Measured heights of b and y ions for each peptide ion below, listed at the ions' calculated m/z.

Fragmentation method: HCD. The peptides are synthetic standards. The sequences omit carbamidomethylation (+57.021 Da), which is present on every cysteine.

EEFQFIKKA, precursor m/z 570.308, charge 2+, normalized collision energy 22
218.15[75.3] = y2
259.09[64.5] = b2
346.24[56.5] = y3
367.73[4.3] = y6(2+)
406.16[11.9] = b3
441.27[100.0] = y7(2+)
459.33[30.7] = y4
505.79[45.1] = y8(2+)
525.78[70.3] = b8(2+)
534.22[20.1] = b4
606.40[55.8] = y5
681.29[34.8] = b5
734.46[40.9] = y6
794.37[48.9] = b6
881.52[96.3] = y7
922.47[12.8] = b7

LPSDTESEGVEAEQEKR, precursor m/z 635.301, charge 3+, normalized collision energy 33
175.12[57.4] = y1
211.14[12.5] = b2
303.21[22.9] = y2
380.70[18.7] = y6(2+)
514.25[8.9] = b5
523.27[14.1] = y9(2+)
560.32[42.1] = y4
587.79[12.0] = y10(2+)
631.30[22.1] = y11(2+)
643.29[13.3] = b6
689.36[46.9] = y5
695.83[11.3] = y12(2+)
746.35[27.6] = y13(2+)
760.39[71.9] = y6
803.86[19.8] = y14(2+)
847.38[64.9] = y15(2+)
889.44[100.0] = y7
895.91[29.0] = y16(2+)
916.39[17.9] = b9
988.51[12.3] = y8
1045.53[32.2] = y9
1261.60[10.0] = y11

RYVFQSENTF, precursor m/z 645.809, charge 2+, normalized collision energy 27
166.09[28.5] = y1
267.13[35.1] = y2
320.17[5.1] = b2
347.69[7.7] = b5(2+)
381.18[5.5] = y3
419.24[35.9] = b3
455.72[1.7] = b7(2+)
512.75[5.0] = b8(2+)
563.27[68.8] = b9(2+)
566.31[32.3] = b4
597.25[1.9] = y5
694.37[78.7] = b5
781.40[31.8] = b6
910.44[100.0] = b7
1024.48[80.7] = b8
1125.53[25.0] = b9

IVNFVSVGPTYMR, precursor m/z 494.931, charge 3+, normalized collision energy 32
175.12[89.1] = y1
213.16[32.9] = b2
235.12[100.0] = y3(2+)
306.16[13.5] = y2
327.20[27.7] = b3
469.22[21.4] = y3
474.27[15.8] = b4
570.27[13.5] = y4
660.37[25.0] = b6
667.32[21.2] = y5
724.34[55.5] = y6
823.41[11.8] = y7
910.45[29.1] = y8
1009.51[9.1] = y9

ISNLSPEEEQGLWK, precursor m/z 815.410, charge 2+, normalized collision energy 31
147.11[3.5] = y1
201.12[11.0] = b2
315.17[42.9] = b3
333.19[11.2] = y2
428.25[5.9] = b4
446.28[2.2] = y3
503.30[12.9] = y4
515.28[6.3] = b5
558.27[12.4] = y9(2+)
601.79[3.1] = y10(2+)
631.36[8.7] = y5
760.40[7.3] = y6
889.44[9.5] = y7
1018.48[6.3] = y8
1115.54[100.0] = y9
1184.54[3.4] = b11
1202.57[47.7] = y10
1297.63[0.8] = b12
1315.65[6.7] = y11
1429.70[2.2] = y12
1516.73[3.0] = y13

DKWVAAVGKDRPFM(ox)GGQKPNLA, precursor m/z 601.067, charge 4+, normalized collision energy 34
159.09[34.5] = imm W
203.14[10.8] = y2
244.13[47.3] = b2
300.66[3.1] = b5(2+)
317.18[3.4] = y3
336.18[4.3] = b6(2+)
414.23[48.1] = y4
430.21[22.7] = b3
525.61[3.8] = y14(3+)
529.28[15.1] = b4
539.95[2.2] = b14(3+)
542.33[6.4] = y5
544.62[14.0] = y15(3+)
577.64[13.6] = y16(3+)
577.96[13.6] = b16(3+)
588.30[4.5] = y11(2+)
600.31[21.7] = b5
601.32[100.0] = y17(3+)
620.65[2.8] = b17(3+)
625.00[27.3] = y18(3+)
658.02[31.0] = y19(3+)
666.35[9.5] = y12(2+)
671.35[44.4] = b6
720.05[36.9] = y20(3+)
723.86[18.5] = y13(2+)
727.41[4.1] = y7
735.90[2.6] = b13(2+)
770.42[4.0] = b7
771.40[4.8] = b21(3+)
784.43[32.2] = y8
787.91[11.0] = y14(2+)
809.41[3.7] = b14(2+)
816.42[56.7] = y15(2+)
827.44[3.3] = b8
865.95[12.6] = y16(2+)
901.47[10.4] = y17(2+)
930.46[4.9] = b17(2+)
936.99[18.0] = y18(2+)

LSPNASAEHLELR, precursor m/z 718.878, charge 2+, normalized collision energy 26
175.12[1.0] = y1
201.12[1.5] = b2
288.20[3.1] = y2
412.22[0.4] = b4
417.25[1.4] = y3
477.75[0.2] = y8(2+)
483.26[1.4] = b5
513.27[0.7] = y9(2+)
530.33[1.4] = y4
570.29[1.9] = b6
570.29[1.9] = y10(2+)
575.28[0.1] = b11(2+)
618.82[100.0] = y11(2+)
641.33[0.5] = b7
662.34[11.7] = y12(2+)
667.39[2.6] = y5
770.37[0.3] = b8
796.43[2.5] = y6
867.47[2.9] = y7
907.43[0.6] = b9
954.50[6.9] = y8
1020.51[0.5] = b10
1025.54[3.3] = y9
1139.58[1.5] = y10
1149.55[1.3] = b11
1236.63[3.1] = y11
1262.64[0.4] = b12
1323.67[0.2] = y12

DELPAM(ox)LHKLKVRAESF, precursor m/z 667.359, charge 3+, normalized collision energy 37
166.09[17.9] = y1
245.08[100.0] = b2
253.12[4.3] = y2
358.16[3.8] = b3
475.28[3.2] = y8(2+)
539.32[2.8] = y9(2+)
607.85[13.2] = y10(2+)
609.30[4.9] = y5
664.40[7.6] = y11(2+)
708.37[11.1] = y6
737.91[8.9] = y12(2+)
773.43[12.9] = y13(2+)
821.96[49.0] = y14(2+)
836.46[17.7] = y7
878.50[3.5] = y15(2+)
949.55[29.9] = y8
1077.64[18.7] = y9
1214.70[11.8] = y10
1327.78[3.1] = y11

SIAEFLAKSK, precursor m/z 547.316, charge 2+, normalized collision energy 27
147.11[4.7] = y1
201.12[79.2] = b2
234.14[13.9] = y2
272.16[26.1] = b3
347.22[3.0] = y6(2+)
362.24[9.9] = y3
401.20[11.6] = b4
411.74[2.9] = y7(2+)
433.28[18.7] = y4
447.26[78.6] = y8(2+)
503.80[10.8] = y9(2+)
546.36[22.4] = y5
548.27[4.3] = b5
661.36[2.5] = b6
693.43[33.1] = y6
732.39[1.7] = b7
822.47[26.6] = y7
860.49[0.6] = b8
893.51[100.0] = y8
947.52[2.4] = b9
1006.59[0.3] = y9

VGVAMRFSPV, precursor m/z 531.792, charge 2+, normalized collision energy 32
118.09[6.0] = y1
157.10[20.5] = b2
215.14[100.0] = y2
256.17[12.9] = b3
302.17[5.0] = y3
327.20[2.8] = b4
458.24[2.4] = b5
473.25[3.2] = b9(2+)
605.34[9.4] = y5
614.34[10.3] = b6
736.38[35.2] = y6
761.41[4.4] = b7
807.42[94.6] = y7
848.44[40.4] = b8
906.49[20.6] = y8
945.50[3.5] = b9
963.51[64.1] = y9

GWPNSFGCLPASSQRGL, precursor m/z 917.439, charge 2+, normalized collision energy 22
244.11[4.9] = b2
341.16[1.1] = b3
345.22[1.1] = y3
473.28[1.8] = y4
542.24[1.4] = b5
560.32[2.1] = y5
647.35[5.2] = y6
689.30[3.1] = b6
718.38[1.9] = y7
746.33[0.9] = b7
795.89[100.0] = y15(2+)
815.44[31.4] = y8
823.38[0.9] = b15(2+)
851.89[0.8] = b16(2+)
888.93[1.2] = y16(2+)
906.36[1.1] = b8
928.52[5.4] = y9
1019.44[3.3] = b9
1088.55[2.8] = y10
1145.57[14.3] = y11
1187.53[0.9] = b11
1274.56[0.8] = b12
1292.64[4.8] = y12
1379.67[4.4] = y13
1493.72[2.0] = y14
1590.77[4.4] = y15